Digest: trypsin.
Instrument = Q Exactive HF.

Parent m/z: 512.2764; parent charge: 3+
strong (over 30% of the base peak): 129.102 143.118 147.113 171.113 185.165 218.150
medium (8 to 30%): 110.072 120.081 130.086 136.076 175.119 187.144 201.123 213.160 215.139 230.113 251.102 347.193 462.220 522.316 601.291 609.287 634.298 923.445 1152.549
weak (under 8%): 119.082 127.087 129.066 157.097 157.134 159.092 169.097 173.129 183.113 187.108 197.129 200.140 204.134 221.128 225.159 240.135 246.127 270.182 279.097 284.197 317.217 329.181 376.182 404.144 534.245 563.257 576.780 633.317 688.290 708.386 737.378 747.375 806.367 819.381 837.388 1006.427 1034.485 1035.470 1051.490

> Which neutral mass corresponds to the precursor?
A neutral mass of 1533.807 Da follows from (m/z − 1.00728) × 3.

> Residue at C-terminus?
Lysine, i.e. K.

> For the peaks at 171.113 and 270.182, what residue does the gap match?
That is a gap of 99.069, so it matches valine (V) (residue mass 99.068).

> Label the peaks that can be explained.
147.11 y1
218.15 y2
347.19 y3
462.22 y4
609.29 y5
737.38 y6
923.45 y8
1051.49 y9
1152.55 y10
576.78 y10^2
633.32 y11^2
171.11 b2
270.18 b3
129.10 y1-H2O
130.09 y1-NH3
200.14 y2-H2O
201.12 y2-NH3
329.18 y3-H2O
1034.49 y9-NH3
143.12 a2
185.17 int. VL-CO
187.14 int. LT-CO
197.13 int. LT-H2O
213.16 int. VL
215.14 int. LT
230.11 int. TQ
284.20 int. AVL
120.08 immonium F

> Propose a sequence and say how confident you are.
VAVLTQGEKFDEAK
Conf.: high, 99%

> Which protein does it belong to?
Ribosomal protein (LOC100808549, I1L5L1), residues 183 to 196; it is shared, with other genes numbering 1.